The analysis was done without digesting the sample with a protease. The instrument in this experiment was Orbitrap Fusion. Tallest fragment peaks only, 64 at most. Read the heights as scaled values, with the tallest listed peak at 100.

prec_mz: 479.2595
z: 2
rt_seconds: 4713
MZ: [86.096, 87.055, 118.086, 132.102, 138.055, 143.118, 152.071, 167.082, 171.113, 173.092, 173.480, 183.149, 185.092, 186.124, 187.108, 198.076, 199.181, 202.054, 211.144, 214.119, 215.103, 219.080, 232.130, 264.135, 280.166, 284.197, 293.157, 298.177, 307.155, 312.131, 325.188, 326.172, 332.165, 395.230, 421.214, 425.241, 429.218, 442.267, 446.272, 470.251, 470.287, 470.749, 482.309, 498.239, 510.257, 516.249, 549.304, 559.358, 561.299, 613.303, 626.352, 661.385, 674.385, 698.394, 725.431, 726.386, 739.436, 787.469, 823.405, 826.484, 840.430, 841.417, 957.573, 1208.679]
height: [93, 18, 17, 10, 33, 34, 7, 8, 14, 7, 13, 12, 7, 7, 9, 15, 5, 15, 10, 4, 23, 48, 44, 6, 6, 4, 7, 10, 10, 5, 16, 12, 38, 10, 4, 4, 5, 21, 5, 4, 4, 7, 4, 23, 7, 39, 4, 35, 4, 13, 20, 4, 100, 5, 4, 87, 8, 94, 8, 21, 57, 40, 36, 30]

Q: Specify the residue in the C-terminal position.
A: That is valine (V).

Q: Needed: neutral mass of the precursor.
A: Computed: 956.504 Da. Method: (m/z − 1.00728) × 2.

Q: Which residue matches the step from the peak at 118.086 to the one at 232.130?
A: The distance between the peaks is 114.044, which fits the residue mass of asparagine (N), 114.043.

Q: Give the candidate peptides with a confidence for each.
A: AM(+15.99)LPSPLNV
Match confidence: very strong, 99%

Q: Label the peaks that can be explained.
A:
* 86.096 = immonium L/I
* 87.055 = immonium N
* 118.086 = y1
* 167.082 = PS-H2O internal
* 183.149 = LP-CO internal
* 185.092 = PS internal
* 211.144 = LP internal
* 214.119 = y2-H2O
* 215.103 = y2-NH3
* 219.080 = b2
* 232.130 = y2
* 280.166 = LPS-H2O internal
* 298.177 = LPS internal
* 325.188 = PLN internal
* 332.165 = b3
* 395.230 = LPSP internal
* 425.241 = y4-NH3
* 429.218 = b4
* 442.267 = y4
* 470.251 = precursor-H2O^2
* 470.749 = precursor-NH3^2
* 498.239 = b5-H2O
* 516.249 = b5
* 549.304 = b6-CH4SO
* 613.303 = b6
* 626.352 = y6
* 698.394 = a7
* 726.386 = b7
* 739.436 = y7
* 823.405 = b8-NH3
* 840.430 = b8
Probable second peptide in the scan: GLIDGRLTI/2 at m/z 479.29, with y1 132.102, b2 171.113, b3 284.197, y5 559.358, y6 674.385, b7 725.431, y7 787.469, b8 826.484